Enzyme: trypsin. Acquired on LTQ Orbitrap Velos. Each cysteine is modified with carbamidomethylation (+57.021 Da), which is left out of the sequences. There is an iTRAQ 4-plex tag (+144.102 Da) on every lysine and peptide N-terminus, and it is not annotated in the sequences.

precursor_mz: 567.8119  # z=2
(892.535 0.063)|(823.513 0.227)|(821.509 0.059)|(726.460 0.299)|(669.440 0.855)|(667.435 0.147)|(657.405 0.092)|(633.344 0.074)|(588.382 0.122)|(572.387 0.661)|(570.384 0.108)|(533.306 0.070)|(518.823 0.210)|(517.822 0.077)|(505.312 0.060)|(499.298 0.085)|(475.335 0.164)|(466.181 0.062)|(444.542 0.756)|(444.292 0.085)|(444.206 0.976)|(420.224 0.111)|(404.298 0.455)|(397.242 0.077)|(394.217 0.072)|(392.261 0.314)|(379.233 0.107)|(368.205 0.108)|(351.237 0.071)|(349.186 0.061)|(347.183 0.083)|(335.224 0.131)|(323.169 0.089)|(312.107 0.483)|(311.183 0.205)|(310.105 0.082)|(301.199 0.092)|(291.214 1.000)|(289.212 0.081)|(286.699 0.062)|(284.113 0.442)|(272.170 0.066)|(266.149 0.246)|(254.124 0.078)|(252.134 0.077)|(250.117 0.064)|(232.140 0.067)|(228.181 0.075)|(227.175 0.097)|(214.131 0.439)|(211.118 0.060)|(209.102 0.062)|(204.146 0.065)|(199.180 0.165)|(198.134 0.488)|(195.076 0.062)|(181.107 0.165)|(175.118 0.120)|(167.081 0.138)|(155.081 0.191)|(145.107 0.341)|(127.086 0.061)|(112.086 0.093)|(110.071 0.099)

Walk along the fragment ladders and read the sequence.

The precursor sits at m/z 567.8119 with charge 2+, so the neutral mass is 1133.609 Da.

y ladder as read from the C-terminus, with water plus a proton (19.018) as the base:
y1 291.214: +272.196 = K(+144.10)
y2 404.298: +113.084 = L/I
y3 475.335: +71.037 = A
y4 572.387: +97.052 = P
y5 669.440: +97.053 = P
y6 726.460: +57.020 = G
y7 823.513: +97.053 = P
From the final y ion to the full peptide (MH+): 311.10 = S(+79.97) with the terminal +144.10

With a proton (1.007) as the starting point, the b ladder from the N-terminus reads:
b1 312.107: +311.100 = S(+79.97) with the terminal +144.10
b3 466.181: +154.074 = a gap consistent with G + P

S[+79.9663]PGPPALK, calculated mass 1133.609 Da, is the peptide that was matched. The masses do not tell L from I, so that choice is not read from the ladders.

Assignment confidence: 0.99
Fragment matches: y(1) (291.214); y(2) (404.298); y(3) (475.335); y(4) (572.387); y(4)²⁺ (286.699); y(5) (669.440); y(5)²⁺ (335.224); y(6) (726.460); y(7) (823.513); b(1) (312.107); b(3) (466.181); b(2)-H3PO4 (311.183); b(3)-H3PO4 (368.205); b(6)-H3PO4 (633.344); a(1) (284.113); precursor-H3PO4²⁺ (518.823); int(PG-CO) (127.086); int(PG) (155.081); int(PGP) (252.134); int(PPA) (266.149); int(GPPA) (323.169); int(PGPP) (349.186); int(PPAL) (379.233); int(PGPPA) (420.224); int(PGPPAL) (533.306); cleaved tag (145.107)